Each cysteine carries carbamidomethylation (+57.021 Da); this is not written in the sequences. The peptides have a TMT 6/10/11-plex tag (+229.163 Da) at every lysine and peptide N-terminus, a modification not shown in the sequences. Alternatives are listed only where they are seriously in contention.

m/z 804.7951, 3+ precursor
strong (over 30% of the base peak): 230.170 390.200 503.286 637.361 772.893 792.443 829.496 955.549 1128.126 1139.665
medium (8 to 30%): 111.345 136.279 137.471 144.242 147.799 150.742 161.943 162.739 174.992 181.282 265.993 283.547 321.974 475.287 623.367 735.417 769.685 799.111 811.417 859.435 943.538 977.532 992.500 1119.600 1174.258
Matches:
  CLPVCGKPVNPVEQK [0.90]
Mods: only the fixed ones
Elemental formula: C98[13C]12H185N24[15N]3O28S2
Calculated mass: 2411.3637 Da
Explained intensity: 59%
Backbone bonds with an ion: 6 of 14
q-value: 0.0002
Protein match: complement subcomponent C1r (C1R, A0ABI7YST5)
Protein positions: 493-507
Organism: Felis catus
Observed mass: 2411.363 Da
Stretches of unproven order: P3-C5, G6-K7, P8-V9, P11-K15
Labelled peaks: {"y5": 829.496, "y6": 943.538, "y8": 1139.665, "y13++": 955.549, "b1": 390.200, "b2": 503.286, "b5": 859.435, "b7++": 637.361, "b9++": 735.417, "b10++": 792.443, "a2": 475.287, "prec-NH3+++": 799.111, "whole tag": 230.170}

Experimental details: Sample origin: Felis catus. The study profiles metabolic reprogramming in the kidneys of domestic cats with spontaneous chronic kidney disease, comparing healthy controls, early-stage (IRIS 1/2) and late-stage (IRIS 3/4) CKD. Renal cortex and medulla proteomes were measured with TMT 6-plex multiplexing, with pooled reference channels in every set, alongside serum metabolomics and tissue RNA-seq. Recorded for this sample: material: kidney medulla. Protease: trypsin. Instrument | Orbitrap Fusion Lumos.